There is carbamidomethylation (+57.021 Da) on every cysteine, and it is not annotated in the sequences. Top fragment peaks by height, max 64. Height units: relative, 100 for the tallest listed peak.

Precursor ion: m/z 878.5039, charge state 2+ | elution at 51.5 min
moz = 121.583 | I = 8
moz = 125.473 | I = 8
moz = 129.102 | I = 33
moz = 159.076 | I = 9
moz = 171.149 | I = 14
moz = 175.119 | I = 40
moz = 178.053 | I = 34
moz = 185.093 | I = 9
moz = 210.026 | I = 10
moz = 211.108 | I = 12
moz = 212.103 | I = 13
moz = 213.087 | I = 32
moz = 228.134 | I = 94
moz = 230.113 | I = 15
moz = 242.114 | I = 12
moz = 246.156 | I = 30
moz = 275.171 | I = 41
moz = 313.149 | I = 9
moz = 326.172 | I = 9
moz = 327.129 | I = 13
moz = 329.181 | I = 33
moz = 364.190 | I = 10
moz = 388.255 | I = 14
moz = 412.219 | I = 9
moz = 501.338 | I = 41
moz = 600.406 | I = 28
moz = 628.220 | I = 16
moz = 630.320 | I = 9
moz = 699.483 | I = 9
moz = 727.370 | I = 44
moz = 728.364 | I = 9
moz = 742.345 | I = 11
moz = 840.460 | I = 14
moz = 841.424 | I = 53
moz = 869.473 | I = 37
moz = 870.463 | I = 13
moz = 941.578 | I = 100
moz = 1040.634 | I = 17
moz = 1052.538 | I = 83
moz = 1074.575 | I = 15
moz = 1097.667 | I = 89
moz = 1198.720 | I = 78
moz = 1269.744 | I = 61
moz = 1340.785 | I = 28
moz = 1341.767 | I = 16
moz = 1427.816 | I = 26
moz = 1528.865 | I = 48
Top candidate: VQTSAATGVGNAVVLLGAK
Estimated probability: 99%
Calculated monoisotopic mass: 1754.9890 Da
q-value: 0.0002
Protein: Phosphoribosylformylglycinamidine synthase subunit PurL (purL, Q0RB35)
Residues: 238-256
Species: Frankia alni
Order taken from the database: V1-Q2, G10-V13, G17-K19
Labelled peaks: y3 275.171, y4 388.255, y5 501.338, y6 600.406, y10 941.578, y11 1040.634, y12 1097.667, y13 1198.720, y14 1269.744, y15 1340.785, y16 1427.816, y17 1528.865, b2 228.134, b3 329.181, y1-H2O 129.102, b2-NH3 211.108, internal-SA 159.076, internal-QT-H2O 212.103, internal-QT 230.113

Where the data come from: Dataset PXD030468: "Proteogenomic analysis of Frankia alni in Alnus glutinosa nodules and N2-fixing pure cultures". Taxon: Frankia alni. Proteogenomic comparison of the nitrogen-fixing actinobacterium Frankia alni in symbiosis (Alnus glutinosa root nodules, 21 days after inoculation) with nitrogen-replete pure cultures grown on propionate and ammonium. Proteins were quantified by spectral counting to find those more or less abundant in nodules. Conditions of this sample: strain: ACN14a. Enzyme used for proteolysis: trypsin. Instrument | Q Exactive HF.